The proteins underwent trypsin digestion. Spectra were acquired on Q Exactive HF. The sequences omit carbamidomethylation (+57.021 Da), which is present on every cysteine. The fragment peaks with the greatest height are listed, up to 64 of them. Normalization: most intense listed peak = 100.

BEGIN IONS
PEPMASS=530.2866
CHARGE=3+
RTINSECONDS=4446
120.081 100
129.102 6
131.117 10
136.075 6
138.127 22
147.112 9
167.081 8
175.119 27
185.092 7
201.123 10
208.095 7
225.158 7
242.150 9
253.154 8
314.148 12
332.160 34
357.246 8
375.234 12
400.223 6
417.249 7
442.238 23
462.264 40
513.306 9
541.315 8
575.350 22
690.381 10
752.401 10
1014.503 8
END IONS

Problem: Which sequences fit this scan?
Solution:
1. IGRDVPGGFDLSSLR (0.99)

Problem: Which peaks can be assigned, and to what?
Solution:
  120.081 imm F
  175.119 y1
  201.123 internal-LS
  375.234 y3
  442.238 b4
  462.264 y4
  541.315 b5
  575.350 y5
  690.381 y6
  752.401 b8
  1014.503 b10